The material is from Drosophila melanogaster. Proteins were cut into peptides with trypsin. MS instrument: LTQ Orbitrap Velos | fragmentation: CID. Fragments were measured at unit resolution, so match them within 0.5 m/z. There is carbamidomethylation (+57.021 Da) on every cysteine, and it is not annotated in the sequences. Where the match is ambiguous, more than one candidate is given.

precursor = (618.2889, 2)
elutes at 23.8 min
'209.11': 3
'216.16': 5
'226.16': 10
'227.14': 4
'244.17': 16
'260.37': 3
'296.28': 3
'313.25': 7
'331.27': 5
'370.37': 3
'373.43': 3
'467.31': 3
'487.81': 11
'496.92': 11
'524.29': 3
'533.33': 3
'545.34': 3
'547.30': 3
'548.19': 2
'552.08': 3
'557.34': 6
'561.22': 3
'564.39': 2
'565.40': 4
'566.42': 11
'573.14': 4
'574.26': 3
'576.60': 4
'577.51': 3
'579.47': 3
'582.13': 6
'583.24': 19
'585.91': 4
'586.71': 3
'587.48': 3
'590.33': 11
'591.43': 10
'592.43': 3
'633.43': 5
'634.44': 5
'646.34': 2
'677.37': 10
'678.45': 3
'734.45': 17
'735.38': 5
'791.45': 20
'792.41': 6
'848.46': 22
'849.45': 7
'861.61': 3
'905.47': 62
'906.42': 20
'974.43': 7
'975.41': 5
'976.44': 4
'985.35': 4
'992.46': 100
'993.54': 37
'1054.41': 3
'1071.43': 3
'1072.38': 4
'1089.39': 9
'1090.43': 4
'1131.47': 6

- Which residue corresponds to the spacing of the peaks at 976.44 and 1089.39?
  The peaks are 112.95 apart, matching leucine or isoleucine (L/I) with residue mass 113.08.

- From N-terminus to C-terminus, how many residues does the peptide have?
  Residue count: 13.

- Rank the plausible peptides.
  NESGGGGSGCILK, probability 0.99

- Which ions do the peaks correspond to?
  y11 = 992.46, y10 = 905.47, y11 M+1 = 993.54, y9 = 848.46, y10 M+1 = 906.42, y8 = 791.45, y7 = 734.45, b2 = 244.17, y11 2+ = 496.92, y5 = 590.33, y11-H2O 2+ = 487.81, y6 = 677.37, b2-H2O = 226.16, b12 = 1089.39, y11-H2O = 974.43, y9 M+1 = 849.45, b3-H2O = 313.25, y8 M+1 = 792.41, a2 = 216.16, y7 M+1 = 735.38, b3 = 331.27, b12-NH3 = 1072.38, b11 = 976.44, b12 M+1 = 1090.43, b12-H2O = 1071.43, y4 = 533.33, y3 = 373.43, y6 M+1 = 678.45, b8 = 646.34

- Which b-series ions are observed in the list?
  b2, b3, b8, b11 and b12.

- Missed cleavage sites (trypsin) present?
  It has none.

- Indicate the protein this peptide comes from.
  Salivary glue protein Sgs-4 (Sgs4, Q00725), residues 223 to 235.

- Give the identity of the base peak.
  For m/z 992.46, the assignment is y11: the last 11 residues (SGGGGSGCILK), charge 1+.